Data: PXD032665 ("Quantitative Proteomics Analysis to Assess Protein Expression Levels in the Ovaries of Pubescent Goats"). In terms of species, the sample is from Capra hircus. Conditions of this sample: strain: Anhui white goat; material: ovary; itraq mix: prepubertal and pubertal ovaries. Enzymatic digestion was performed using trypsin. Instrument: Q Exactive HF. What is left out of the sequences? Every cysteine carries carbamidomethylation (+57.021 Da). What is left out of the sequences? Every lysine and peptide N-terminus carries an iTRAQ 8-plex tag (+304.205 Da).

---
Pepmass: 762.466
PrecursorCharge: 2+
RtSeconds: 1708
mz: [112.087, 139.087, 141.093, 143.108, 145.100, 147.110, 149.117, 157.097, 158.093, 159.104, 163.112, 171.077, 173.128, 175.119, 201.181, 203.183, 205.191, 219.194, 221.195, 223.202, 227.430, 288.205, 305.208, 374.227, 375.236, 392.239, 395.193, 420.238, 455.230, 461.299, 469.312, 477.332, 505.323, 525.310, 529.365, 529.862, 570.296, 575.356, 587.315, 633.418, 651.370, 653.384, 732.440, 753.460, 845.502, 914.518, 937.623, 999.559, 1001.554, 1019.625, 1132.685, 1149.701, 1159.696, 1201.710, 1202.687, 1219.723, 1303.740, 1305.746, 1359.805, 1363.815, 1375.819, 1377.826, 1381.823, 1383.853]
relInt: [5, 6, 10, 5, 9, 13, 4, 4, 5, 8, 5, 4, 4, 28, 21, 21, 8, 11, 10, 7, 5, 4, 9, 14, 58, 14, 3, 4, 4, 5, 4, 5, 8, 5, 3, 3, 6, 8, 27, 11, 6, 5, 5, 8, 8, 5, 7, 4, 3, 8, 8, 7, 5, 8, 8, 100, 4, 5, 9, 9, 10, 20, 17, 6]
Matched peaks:
Imm-R-NH3	112.087
y1-NH3	158.093
y1	175.119
y2	288.205
y3	375.236
b1	392.239
a2	477.332
b2	505.323
y5-NH3	570.296
b5++	575.356
y5	587.315
p-H2O++	753.460
b3	937.623
y6	1019.625
y7	1132.685
b5	1149.701
b6-NH3	1219.723
Possible identities:
#1 SLKPDSLR (0.98)
Formula: C53[13C]14H118N18[15N]2O19; Calculated monoisotopic mass: 1522.9293 Da; Neutral mass: 1522.917 Da; Order taken from the database: P4-D5